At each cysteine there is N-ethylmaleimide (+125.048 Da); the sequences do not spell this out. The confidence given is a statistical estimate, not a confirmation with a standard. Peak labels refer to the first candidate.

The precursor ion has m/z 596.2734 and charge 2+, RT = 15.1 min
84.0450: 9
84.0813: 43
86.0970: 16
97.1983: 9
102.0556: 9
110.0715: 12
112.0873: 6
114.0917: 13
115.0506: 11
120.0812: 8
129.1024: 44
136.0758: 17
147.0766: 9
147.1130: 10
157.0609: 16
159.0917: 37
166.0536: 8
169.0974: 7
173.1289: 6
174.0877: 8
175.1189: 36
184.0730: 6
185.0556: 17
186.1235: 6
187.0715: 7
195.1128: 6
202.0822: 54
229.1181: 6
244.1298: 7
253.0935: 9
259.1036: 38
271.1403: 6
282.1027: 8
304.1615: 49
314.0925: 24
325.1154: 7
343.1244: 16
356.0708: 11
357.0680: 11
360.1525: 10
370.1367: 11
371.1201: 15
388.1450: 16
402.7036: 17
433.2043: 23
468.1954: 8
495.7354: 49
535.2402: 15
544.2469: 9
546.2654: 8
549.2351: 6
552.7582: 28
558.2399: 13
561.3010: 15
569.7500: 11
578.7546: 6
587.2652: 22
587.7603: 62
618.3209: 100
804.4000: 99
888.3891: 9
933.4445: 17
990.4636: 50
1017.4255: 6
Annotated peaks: 84.0450 Imm-E-18, 84.0813 Imm-K-17, 102.0556 Imm-E, 112.0873 Imm-R-17, 159.0917 Imm-W, 174.0877 a2, 175.1189 y1, 184.0730 b2-18, 185.0556 b2-17, 186.1235 int(GK), 187.0715 int(GE), 202.0822 b2, 259.1036 b3, 304.1615 y2, 360.1525 a4, 370.1367 b4-18, 371.1201 b4-17, 388.1450 b4, 402.7036 y6^2, 433.2043 y3, 495.7354 y8^2, 544.2469 y9-17^2, 552.7582 y9^2, 561.3010 y4, 587.2652 prec-18^2, 587.7603 prec-17^2, 618.3209 y5, 804.4000 y6, 888.3891 b8, 933.4445 y7, 990.4636 y8, 1017.4255 b9
Proposed peptide: SNGEWGKEER (confidence 99%)
Molecular formula: C49H74N16O19 | Calculated mass: 1190.5316 Da | Explained intensity: 71% | Bonds covered: 9 of 9 | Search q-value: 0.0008 | Species: Caenorhabditis elegans | Measured neutral mass: 1190.532 Da | Order not shown by the fragments: none

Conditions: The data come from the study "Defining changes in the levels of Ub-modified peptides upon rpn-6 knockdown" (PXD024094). The sample was sourced from Caenorhabditis elegans. Recorded for this sample: material: whole worms; genotype: wild type; time: day 5 of adulthood; extract: diGly (K-ε-GG) peptide enrichment; treatment: vector RNAi (control). The proteins were cleaved with trypsin. For these measurements the instrument was Q Exactive HF and fragmentation was done by HCD.